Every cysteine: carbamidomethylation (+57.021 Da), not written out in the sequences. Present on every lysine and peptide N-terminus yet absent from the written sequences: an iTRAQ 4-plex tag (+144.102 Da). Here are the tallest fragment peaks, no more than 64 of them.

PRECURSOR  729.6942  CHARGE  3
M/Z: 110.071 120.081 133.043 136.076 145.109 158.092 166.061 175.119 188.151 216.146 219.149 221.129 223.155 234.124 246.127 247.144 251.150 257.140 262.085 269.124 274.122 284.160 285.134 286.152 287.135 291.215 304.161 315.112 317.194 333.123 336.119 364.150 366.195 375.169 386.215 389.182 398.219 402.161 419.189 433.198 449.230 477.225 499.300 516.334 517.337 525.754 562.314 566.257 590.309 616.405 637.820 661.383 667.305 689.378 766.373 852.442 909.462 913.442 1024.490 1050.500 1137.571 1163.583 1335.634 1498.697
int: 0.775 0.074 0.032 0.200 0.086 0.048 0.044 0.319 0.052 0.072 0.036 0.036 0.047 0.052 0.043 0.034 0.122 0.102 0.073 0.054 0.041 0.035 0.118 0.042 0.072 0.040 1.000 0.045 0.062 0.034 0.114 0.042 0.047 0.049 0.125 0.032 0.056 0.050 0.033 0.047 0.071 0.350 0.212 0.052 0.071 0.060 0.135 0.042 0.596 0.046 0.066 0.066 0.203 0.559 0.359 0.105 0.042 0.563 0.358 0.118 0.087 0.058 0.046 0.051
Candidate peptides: {"ATCLVYGDLHFVTFDER": "high"}
PTMs: only the fixed ones
Formula: C96[13C]3H147N24[15N]O29S
Theoretical neutral mass: 2186.0588 Da
Precursor error: +0.9 ppm
Cleavages seen: 16 of 16
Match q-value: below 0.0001
Residues whose order the peaks leave open: none
Fragment matches: y2 = 304.16; imm(H) = 110.07; b4 = 590.31; y7 = 913.44; b5 = 689.38; y6 = 766.37; b8 = 1024.49; b3 = 477.23; y1 = 175.12; y5 = 667.31; imm(Y) = 136.08; a4 = 562.31; int LH = 251.15; int HF = 285.13; y8 = 1050.50; int YGD = 336.12; b6 = 852.44; int HF-CO = 257.14; b9 = 1137.57; cleaved tag = 145.11; imm(F) = 120.08; int TC = 262.09; y2-NH3 = 287.14; b1 = 216.15; a3 = 449.23; b10(2+) = 637.82; a5 = 661.38; b2 = 317.19; y8(2+) = 525.75; y9 = 1163.58; int LHF = 398.22; a1 = 188.15; y12 = 1498.70; y3-NH3 = 402.16; int TCL = 375.17; y1-NH3 = 158.09; int LH-CO = 223.16; y11 = 1335.63; int CL-CO = 246.13; int TFD = 364.15; y4 = 566.26; y2-H2O = 286.15; b7 = 909.46; int CL = 274.12; int FV-CO = 219.15; int FV = 247.14; y3 = 419.19; imm(C(cam)) = 133.04

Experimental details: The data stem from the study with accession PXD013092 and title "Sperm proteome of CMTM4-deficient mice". Sample from Mus musculus. Conditions of this sample: material: sperm; itraq mix: Cmtm4 knockout and wild type. enzyme=trypsin. The instrument was Q Exactive.